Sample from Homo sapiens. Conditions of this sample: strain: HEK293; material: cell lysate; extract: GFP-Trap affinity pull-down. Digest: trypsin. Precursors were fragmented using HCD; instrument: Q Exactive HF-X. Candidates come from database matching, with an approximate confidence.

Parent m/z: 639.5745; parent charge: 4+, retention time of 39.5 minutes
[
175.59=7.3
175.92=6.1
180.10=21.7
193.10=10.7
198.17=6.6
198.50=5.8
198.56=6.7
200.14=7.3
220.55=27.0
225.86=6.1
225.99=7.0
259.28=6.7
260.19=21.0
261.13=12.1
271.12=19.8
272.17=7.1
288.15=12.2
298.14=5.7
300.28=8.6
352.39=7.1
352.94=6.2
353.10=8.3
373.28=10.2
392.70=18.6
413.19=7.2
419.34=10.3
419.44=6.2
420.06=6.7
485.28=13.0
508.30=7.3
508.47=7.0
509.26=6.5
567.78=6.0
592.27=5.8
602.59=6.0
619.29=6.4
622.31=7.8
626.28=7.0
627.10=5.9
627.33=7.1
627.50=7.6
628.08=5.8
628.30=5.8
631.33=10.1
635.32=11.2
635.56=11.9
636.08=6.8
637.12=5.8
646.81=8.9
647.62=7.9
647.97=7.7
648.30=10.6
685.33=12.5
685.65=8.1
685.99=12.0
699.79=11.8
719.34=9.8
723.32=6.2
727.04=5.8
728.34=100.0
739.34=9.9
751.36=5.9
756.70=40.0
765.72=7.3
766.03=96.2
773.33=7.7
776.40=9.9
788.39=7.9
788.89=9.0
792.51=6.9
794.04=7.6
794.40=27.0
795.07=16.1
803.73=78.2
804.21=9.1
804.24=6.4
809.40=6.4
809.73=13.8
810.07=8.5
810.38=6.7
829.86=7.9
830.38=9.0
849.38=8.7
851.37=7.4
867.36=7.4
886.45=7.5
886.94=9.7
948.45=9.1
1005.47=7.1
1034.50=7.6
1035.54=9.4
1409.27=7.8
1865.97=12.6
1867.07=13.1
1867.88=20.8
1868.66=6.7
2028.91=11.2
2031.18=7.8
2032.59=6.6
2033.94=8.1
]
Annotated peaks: 260.19 = y2; 373.28 = y3; 631.33 = y11++; 788.39 = y15++; 886.45 = y17++; 756.70 = y22+++; 288.15 = b2; 628.30 = b6; 392.70 = b7++; 647.62 = b19+++; 685.33 = b20+++; 728.34 = b21+++; 766.03 = b22+++; 803.73 = b23+++; 271.12 = b2-NH3; 635.32 = prec-NH3++++; 788.89 = y15++ M+1
Possible peptides:
1) MRPGGERPVEGGACNGRSELELLK - 90%
Mods: none
Monoisotopic mass: 2554.2744 Da
Precursor error: -2.2 ppm
Intensity explained: 39%
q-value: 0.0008
Source protein: Xaa-Arg dipeptidase (PM20D2, Q8IYS1)
Organism: Homo sapiens
Observed mass: 2554.269 Da
Residues whose order the peaks leave open: M1-R2, P3-E6, P8-V9, E10-A13, C14-E19